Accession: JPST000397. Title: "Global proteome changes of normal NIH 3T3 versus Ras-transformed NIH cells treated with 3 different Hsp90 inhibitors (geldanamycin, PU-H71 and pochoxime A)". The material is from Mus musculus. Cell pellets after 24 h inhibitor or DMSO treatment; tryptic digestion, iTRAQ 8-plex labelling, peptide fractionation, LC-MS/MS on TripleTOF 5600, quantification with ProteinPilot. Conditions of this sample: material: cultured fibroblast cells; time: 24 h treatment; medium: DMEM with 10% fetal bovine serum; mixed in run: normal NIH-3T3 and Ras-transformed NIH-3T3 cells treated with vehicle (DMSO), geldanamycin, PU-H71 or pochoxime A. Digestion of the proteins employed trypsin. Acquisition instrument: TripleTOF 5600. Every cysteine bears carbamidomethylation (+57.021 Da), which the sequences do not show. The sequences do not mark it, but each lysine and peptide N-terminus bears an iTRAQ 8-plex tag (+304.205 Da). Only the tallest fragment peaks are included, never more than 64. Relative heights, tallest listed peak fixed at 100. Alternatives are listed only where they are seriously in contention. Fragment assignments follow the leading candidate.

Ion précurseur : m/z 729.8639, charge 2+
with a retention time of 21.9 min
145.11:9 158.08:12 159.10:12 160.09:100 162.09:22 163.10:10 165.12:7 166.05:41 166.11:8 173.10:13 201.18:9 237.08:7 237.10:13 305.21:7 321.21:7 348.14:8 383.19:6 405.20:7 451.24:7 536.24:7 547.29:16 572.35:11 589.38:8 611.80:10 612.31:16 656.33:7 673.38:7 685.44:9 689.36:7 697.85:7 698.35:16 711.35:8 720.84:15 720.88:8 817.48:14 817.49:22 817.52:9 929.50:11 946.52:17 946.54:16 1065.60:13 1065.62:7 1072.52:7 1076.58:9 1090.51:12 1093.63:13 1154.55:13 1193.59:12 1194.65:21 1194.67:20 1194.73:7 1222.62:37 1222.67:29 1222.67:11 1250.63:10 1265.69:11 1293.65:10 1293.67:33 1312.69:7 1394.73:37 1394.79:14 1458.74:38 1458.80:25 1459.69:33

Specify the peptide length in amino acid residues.
It has 9 residues.

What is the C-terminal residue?
M = methionine.

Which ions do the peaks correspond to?
166.05 y1+ +M(+15.99), 589.38 b2+ +QR, 817.49 b4+ +ID, 946.52 b5+ +E, 547.29 b6++ +F, 1222.62 b7+ +E, 1293.67 b8+ +A, 572.35 b2-NH3+, 685.44 b3-NH3+, 929.50 b5-NH3+, 1076.58 b6-NH3+, 305.21 tag ion

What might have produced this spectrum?
QRIDEFEAM(+15.99)
Conf.: 98%

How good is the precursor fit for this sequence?
With a calculated m/z of 729.8636, the error comes to +0.4 ppm.